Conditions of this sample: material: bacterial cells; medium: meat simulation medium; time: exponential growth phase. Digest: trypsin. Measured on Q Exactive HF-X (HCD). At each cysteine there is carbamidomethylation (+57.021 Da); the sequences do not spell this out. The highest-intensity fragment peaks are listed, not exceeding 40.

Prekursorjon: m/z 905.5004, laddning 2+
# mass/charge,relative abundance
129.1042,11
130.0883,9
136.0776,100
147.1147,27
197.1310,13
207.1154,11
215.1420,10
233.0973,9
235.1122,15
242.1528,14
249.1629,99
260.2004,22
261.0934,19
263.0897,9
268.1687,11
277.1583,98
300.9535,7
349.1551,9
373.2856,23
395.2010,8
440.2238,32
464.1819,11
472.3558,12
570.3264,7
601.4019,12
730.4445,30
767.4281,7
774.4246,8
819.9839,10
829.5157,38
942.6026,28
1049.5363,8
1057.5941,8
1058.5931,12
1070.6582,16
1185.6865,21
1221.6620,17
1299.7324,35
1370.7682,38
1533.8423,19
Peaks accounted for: {"147.1147": "y1 +K", "260.2004": "y2 +L", "373.2856": "y3 +L", "472.3558": "y4 +V", "601.4019": "y5 +E", "730.4445": "y6 +E", "829.5157": "y7 +V", "942.6026": "y8 +L", "1070.6582": "y9 +Q", "1185.6865": "y10 +D", "1299.7324": "y11 +N", "1370.7682": "y12 +A", "1533.8423": "y13 +Y", "767.4281": "y13^2", "277.1583": "b2 +YL", "440.2238": "b3 +Y", "129.1042": "y1-18", "130.0883": "y1-17", "249.1629": "a2", "207.1154": "int YA-28", "235.1122": "int YA", "242.1528": "int QL", "349.1551": "int YAN", "464.1819": "int YAND", "136.0776": "Y immonium"}
Likeliest peptide: YLYANDQLVEEVLLK
Assignment confidence: near certain
Monoisotopic mass: 1808.9560 Da | Intensity explained: 83% | Cleavages seen: 13 of 14 | From protein: Thermonuclease family protein (RAK27_07500, A0AAW9JSK3) | Observed mass: 1808.986 Da | Order not shown by the fragments: Y1-L2